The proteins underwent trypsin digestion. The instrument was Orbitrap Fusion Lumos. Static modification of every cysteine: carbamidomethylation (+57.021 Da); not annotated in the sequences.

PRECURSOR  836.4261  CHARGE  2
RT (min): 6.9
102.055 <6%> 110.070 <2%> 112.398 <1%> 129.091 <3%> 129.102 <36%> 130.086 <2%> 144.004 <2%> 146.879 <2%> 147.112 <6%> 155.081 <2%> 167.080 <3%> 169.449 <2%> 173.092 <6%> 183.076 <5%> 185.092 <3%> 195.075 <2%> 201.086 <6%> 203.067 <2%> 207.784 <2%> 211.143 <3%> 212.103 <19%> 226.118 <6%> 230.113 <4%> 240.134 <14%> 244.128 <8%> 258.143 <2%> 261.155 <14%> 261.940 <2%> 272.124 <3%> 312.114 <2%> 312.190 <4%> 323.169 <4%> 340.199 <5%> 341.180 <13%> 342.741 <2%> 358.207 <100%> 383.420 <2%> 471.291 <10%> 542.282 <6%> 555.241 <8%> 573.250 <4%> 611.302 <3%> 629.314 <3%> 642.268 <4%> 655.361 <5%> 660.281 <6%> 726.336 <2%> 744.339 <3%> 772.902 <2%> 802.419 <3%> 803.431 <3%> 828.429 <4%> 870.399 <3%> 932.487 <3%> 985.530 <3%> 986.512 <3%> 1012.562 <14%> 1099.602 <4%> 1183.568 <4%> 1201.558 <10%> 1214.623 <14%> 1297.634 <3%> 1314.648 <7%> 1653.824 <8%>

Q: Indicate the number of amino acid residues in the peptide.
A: 15 residues long.

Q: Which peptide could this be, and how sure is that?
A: EAEKDSPLTTEIPNK, probability 99%

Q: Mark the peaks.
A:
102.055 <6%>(a1) 110.070 <2%>(?) 112.398 <1%>(?) 129.091 <3%>(?) 129.102 <36%>(y1-H2O) 130.086 <2%>(y1-NH3) 144.004 <2%>(?) 146.879 <2%>(?) 147.112 <6%>(y1) 155.081 <2%>(?) 167.080 <3%>(internal SP-H2O) 169.449 <2%>(?) 173.092 <6%>(a2) 183.076 <5%>(b2-H2O) 185.092 <3%>(internal SP) 195.075 <2%>(?) 201.086 <6%>(b2) 203.067 <2%>(internal DS) 207.784 <2%>(?) 211.143 <3%>(internal PL) 212.103 <19%>(internal PN) 226.118 <6%>(?) 230.113 <4%>(?) 240.134 <14%>(internal EK-H2O) 244.128 <8%>(y2-NH3) 258.143 <2%>(internal EK) 261.155 <14%>(y2) 261.940 <2%>(?) 272.124 <3%>(?) 312.114 <2%>(b3-H2O) 312.190 <4%>(internal PLT) 323.169 <4%>(?) 340.199 <5%>(y3-H2O) 341.180 <13%>(y3-NH3) 342.741 <2%>(?) 358.207 <100%>(y3) 383.420 <2%>(?) 471.291 <10%>(y4) 542.282 <6%>(internal PLTTE) 555.241 <8%>(b5-H2O) 573.250 <4%>(b5) 611.302 <3%>(?) 629.314 <3%>(?) 642.268 <4%>(b6-H2O) 655.361 <5%>(internal PLTTEI) 660.281 <6%>(b6) 726.336 <2%>(?) 744.339 <3%>(?) 772.902 <2%>(?) 802.419 <3%>(?) 803.431 <3%>(?) 828.429 <4%>(?) 870.399 <3%>(?) 932.487 <3%>(?) 985.530 <3%>(?) 986.512 <3%>(?) 1012.562 <14%>(y9) 1099.602 <4%>(y10) 1183.568 <4%>(?) 1201.558 <10%>(b11) 1214.623 <14%>(y11) 1297.634 <3%>(?) 1314.648 <7%>(b12) 1653.824 <8%>(?)

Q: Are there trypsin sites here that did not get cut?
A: Yes, 1; the enzyme did not cut after K4.

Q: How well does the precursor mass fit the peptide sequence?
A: The computed m/z is 836.4254; the error is therefore +0.8 ppm.

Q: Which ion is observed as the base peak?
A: The signal at m/z 358.207 is annotated y3: the last 3 residues (PNK), charge 1+.

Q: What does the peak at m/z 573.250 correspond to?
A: m/z 573.250 is due to b5, that is, the first 5 residues (EAEKD), charge 1+.